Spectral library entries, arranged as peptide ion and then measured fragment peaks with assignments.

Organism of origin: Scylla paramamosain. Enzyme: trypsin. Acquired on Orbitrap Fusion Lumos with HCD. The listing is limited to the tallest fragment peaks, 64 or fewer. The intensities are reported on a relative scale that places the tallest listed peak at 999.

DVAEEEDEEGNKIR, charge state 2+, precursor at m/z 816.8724
101.071 : 28
102.055 : 158 immonium E
110.071 : 79
112.087 : 59 immonium R-NH3
115.087 : 27
116.071 : 34
126.055 : 34
127.087 : 93
129.066 : 33
129.102 : 228
136.076 : 70
138.055 : 35
142.086 : 56
155.081 : 71
158.092 : 66 y1-NH3
167.082 : 38
169.097 : 44
171.076 : 34
173.092 : 141 internal-AE-CO
175.119 : 336 y1
178.295 : 48
178.305 : 267
181.097 : 30
187.108 : 999 a2
195.076 : 46
201.087 : 191 internal-AE
213.087 : 61
215.103 : 487 b2
217.082 : 27 internal-ED-CO
226.119 : 112
227.066 : 30 internal-ED-H2O
230.114 : 30
231.098 : 74 internal-EE-CO
239.114 : 52
240.098 : 32
241.082 : 126 internal-EE-H2O
243.145 : 28 internal-NK
245.077 : 121 internal-ED
259.093 : 69 internal-EE
283.140 : 56
284.125 : 60
286.104 : 35
286.140 : 101 b3
288.203 : 70 y2
322.188 : 38
338.099 : 29
356.109 : 77 internal-EED-H2O
374.121 : 38 internal-EED
416.298 : 42 y3
513.316 : 47 y4-NH3
570.338 : 57 y5-NH3
587.362 : 138 y5
683.351 : 46
716.408 : 68 y6
845.446 : 125 y7
960.477 : 62 y8
961.478 : 106
1072.513 : 45
1089.521 : 45 y9
1090.520 : 77
1201.550 : 35
1219.562 : 75
1348.614 : 38
1419.647 : 31
Assignment confidence: confident, 99%

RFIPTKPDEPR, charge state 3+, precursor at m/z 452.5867
102.055 : 68 immonium E
110.071 : 245
112.087 : 155 immonium R-NH3
115.087 : 120
116.071 : 62
120.081 : 170 immonium F
127.087 : 101
129.102 : 999
130.086 : 68
131.082 : 86
136.076 : 179
140.082 : 68
143.082 : 151
147.113 : 87
157.108 : 120 y1-H2O
157.134 : 287
158.093 : 212 y1-NH3
171.077 : 98
171.113 : 121 internal-PT-CO
175.119 : 561 y1
178.303 : 109
181.097 : 62 internal-PT-H2O
185.092 : 84 internal-PD-CO
185.129 : 72
187.108 : 55
199.108 : 60 internal-PT
212.140 : 88 internal-TK-H2O
213.087 : 146 internal-PD
214.119 : 62
218.150 : 77
230.150 : 70 internal-TK
232.141 : 62
240.135 : 77
245.077 : 65 internal-DE
245.129 : 61
254.162 : 58 y2-H2O
255.145 : 292 y2-NH3
259.156 : 244
262.151 : 57
272.172 : 951 y2
276.182 : 125 a2
286.104 : 218
287.150 : 191 b2-NH3
304.177 : 232 b2
329.182 : 57
342.129 : 100 internal-PDE
372.240 : 65
383.204 : 75 y3-H2O
389.266 : 441 a3
400.235 : 70 b3-NH3
401.215 : 228 y3
417.261 : 393 b3
426.210 : 61
516.241 : 226 y4
518.269 : 84
519.271 : 119
571.335 : 73
587.367 : 169 a5
597.350 : 70 b5-H2O
613.294 : 400 y5
615.359 : 55 b5
618.340 : 83
632.389 : 83
790.387 : 66
Assignment confidence: confident, 99%

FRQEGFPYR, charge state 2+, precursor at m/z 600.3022
101.071 : 75 immonium Q
110.071 : 177
112.087 : 120 immonium R-NH3
113.071 : 56
115.087 : 140
116.071 : 96
120.081 : 999 immonium F
127.087 : 92
129.102 : 312
130.086 : 108
136.076 : 402 immonium Y
141.102 : 173
147.113 : 152
157.109 : 69 y1-H2O
158.092 : 161 y1-NH3
169.097 : 194
169.134 : 155
175.119 : 735 y1
178.303 : 194
197.128 : 84
199.181 : 244
202.082 : 80
203.118 : 111
206.093 : 64
213.087 : 72
221.092 : 79
226.119 : 87
231.113 : 71
233.129 : 272 internal-PY-CO
245.129 : 81 internal-FP
255.145 : 95
261.124 : 152 internal-PY
262.140 : 120
267.117 : 98
278.150 : 80
287.151 : 490 b2-NH3
304.177 : 176 b2
321.156 : 168 y2-NH3
347.102 : 62
358.106 : 65
369.190 : 129
375.224 : 74
415.209 : 59 b3-NH3
416.193 : 60
418.209 : 422 y3-NH3
435.235 : 229 y3
512.282 : 77
518.254 : 112 y8-NH3²⁺
533.284 : 96 a4
561.278 : 123 b4
570.326 : 56
571.329 : 74
573.279 : 65
590.304 : 56 a5
618.300 : 308 b5
639.325 : 379 y5
737.373 : 726 a6
750.359 : 59 y6-H2O
765.368 : 501 b6
768.367 : 204 y6
879.399 : 175 y7-NH3
896.426 : 295 y7
997.489 : 208
1035.503 : 101 y8-NH3
Assignment confidence: confident, 99%

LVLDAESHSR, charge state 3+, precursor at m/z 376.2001
101.071 : 45
102.055 : 92 immonium E
110.071 : 999 immonium H
112.087 : 162 immonium R-NH3
115.087 : 128
116.071 : 141
120.081 : 188
127.087 : 68
129.102 : 315
130.086 : 78
130.098 : 47
136.076 : 246
141.102 : 67
147.113 : 78
155.082 : 48
157.108 : 52 y1-H2O
158.092 : 231 y1-NH3
159.077 : 136 internal-DA-CO
159.113 : 82
167.082 : 98
167.093 : 62
173.092 : 68
173.129 : 57
175.119 : 884 y1
178.134 : 54
178.302 : 164
183.113 : 110
183.149 : 55
185.165 : 406 a2
187.071 : 68 internal-DA
195.088 : 116
197.103 : 76 internal-SH-CO
198.124 : 62
201.123 : 140 internal-LD-CO
203.118 : 105
209.104 : 47
223.156 : 80
225.098 : 254 internal-SH
229.118 : 125 internal-LD
231.113 : 97
235.119 : 56
245.124 : 61 y2-NH3
255.145 : 123
262.151 : 142 y2
272.172 : 79
288.203 : 46
290.161 : 54
308.172 : 86
323.019 : 47
359.167 : 45
382.183 : 50 y3-NH3
385.256 : 53
386.260 : 55
399.211 : 56 y3
451.295 : 100
469.215 : 46 y4-NH3
486.242 : 234 y4
512.209 : 46
571.381 : 58
597.273 : 51 y5-H2O
615.284 : 77 y5
616.402 : 56
686.321 : 146 y6
801.348 : 116 y7
Assignment confidence: confident, 99%